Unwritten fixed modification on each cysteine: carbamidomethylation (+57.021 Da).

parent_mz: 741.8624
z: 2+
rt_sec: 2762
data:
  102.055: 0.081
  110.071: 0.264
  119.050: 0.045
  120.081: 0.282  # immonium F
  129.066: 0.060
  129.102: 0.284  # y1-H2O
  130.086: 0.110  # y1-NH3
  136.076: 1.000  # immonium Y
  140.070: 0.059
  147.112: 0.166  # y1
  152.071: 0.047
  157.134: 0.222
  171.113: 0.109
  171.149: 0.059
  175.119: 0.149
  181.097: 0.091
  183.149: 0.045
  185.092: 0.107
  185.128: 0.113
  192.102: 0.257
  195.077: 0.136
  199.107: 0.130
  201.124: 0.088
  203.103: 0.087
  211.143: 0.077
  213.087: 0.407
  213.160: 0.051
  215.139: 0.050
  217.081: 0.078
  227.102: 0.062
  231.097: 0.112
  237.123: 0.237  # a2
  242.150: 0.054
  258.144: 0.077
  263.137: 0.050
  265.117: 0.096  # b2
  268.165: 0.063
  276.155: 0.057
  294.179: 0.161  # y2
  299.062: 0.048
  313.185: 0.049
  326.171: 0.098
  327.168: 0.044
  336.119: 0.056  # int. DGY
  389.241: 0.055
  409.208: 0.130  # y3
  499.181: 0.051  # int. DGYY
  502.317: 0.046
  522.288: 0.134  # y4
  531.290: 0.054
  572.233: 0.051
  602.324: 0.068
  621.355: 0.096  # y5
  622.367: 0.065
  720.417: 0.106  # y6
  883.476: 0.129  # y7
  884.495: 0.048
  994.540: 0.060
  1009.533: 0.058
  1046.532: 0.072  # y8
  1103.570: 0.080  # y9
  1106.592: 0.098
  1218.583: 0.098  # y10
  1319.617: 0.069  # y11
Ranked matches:
1) YTDGYYVVIDFK	confident
PTMs: none; Formula: C72H99N13O21; Monoisotopic mass: 1481.7078 Da; Share of listed intensity explained: 45%; Cleavages seen: 11 of 11; Source protein: Small ribosomal subunit protein bS6 (rpsF, E6MIL1); Protein positions: 55-66; Taxon: Pseudoramibacter alactolyticus; Precursor neutral mass: 1481.710 Da; Order not shown by the fragments: none

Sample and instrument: Species in the dataset: Anaerostipes caccae and Pseudoramibacter alactolyticus. Conditions of this sample: material: cells; time: mid-exponential phase. The enzyme used for digestion was trypsin. The fragmentation method was HCD, and the measurements were made on Q Exactive.